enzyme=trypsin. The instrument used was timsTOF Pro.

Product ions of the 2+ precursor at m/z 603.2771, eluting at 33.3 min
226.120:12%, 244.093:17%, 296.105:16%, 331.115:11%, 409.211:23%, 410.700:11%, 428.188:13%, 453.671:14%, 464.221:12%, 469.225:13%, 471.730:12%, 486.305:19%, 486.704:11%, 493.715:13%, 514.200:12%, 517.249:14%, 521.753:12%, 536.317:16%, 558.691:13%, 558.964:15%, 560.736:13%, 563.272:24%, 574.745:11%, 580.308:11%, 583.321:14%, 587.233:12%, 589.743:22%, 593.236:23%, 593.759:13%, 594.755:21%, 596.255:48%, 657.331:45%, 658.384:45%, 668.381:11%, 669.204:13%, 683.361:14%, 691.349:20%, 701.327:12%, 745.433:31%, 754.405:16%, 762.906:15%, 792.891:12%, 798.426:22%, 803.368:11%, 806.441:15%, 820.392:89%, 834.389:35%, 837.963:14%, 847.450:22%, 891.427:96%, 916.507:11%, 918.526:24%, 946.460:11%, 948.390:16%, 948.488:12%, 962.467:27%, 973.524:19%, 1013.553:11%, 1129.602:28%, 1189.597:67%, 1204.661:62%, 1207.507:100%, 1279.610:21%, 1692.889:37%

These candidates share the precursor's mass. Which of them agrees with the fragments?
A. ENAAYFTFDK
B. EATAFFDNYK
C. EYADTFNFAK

A, that is, ENAAYFTFDK. Ion types: b and y; matched: 7 for A, 0 for B and 0 for C.

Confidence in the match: 0.99
Interpreted peaks:
mz,ion
244.093,b(2)
409.211,y(3)
410.700,y(6) 2+
657.331,y(5)
803.368,y(6)-NH3
820.392,y(6)
891.427,y(7)
962.467,y(8)